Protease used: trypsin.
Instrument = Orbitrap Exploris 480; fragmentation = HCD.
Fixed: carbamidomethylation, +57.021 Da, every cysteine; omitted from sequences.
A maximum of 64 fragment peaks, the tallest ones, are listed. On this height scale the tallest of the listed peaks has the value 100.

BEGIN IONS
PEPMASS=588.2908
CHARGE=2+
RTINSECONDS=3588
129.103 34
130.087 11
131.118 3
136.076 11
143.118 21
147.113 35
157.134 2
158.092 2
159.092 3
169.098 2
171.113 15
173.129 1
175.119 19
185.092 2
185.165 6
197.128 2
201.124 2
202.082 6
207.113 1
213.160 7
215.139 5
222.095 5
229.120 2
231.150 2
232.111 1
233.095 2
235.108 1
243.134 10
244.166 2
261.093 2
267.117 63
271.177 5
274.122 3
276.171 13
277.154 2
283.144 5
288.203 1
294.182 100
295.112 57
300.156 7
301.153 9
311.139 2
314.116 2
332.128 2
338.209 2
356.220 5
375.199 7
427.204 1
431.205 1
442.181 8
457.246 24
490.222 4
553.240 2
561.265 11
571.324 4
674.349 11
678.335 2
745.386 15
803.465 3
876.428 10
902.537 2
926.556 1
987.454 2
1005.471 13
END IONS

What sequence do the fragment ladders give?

Precursor at m/z 588.2908 and 2+, hence neutral mass 1174.567 Da.

y-ion ladder, read starting at the C-terminus, from H2O plus a proton (19.018):
y1 175.119: +156.101 = R
y3 375.199: +200.080 = possibly A + E
y4 490.222: +115.023 = D
y5 561.265: +71.043 = A
y6 674.349: +113.084 = L/I
y7 745.386: +71.037 = A
y8 876.428: +131.042 = M
y9 1005.471: +129.043 = E
How far from the last y ion to MH+? 170.10 = possibly A + V, or G + L/I

b series | from N-terminus | start H+ (1.007):
b2 171.113: +170.106 = possibly A + V, or G + L/I
b3 300.156: +129.043 = E

Putting the steps together: [170.106]EMALAD[200.080]R. This is not a full sequence. L stands for leucine or isoleucine, which have the same mass.

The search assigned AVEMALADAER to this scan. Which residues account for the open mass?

The gap of 170.106 is AV, calculated 170.106.
The gap of 200.080 is AE, calculated 200.080.
Peptide mass: 1174.565 Da (calculated).

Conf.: 0.99
Explained peaks:
175.119 y1
375.199 y3
490.222 y4
561.265 y5
674.349 y6
745.386 y7
876.428 y8
1005.471 y9
171.113 b2
300.156 b3
158.092 y1-17
987.454 y9-18
143.118 a2
314.116 internal EMA-18
332.128 internal EMA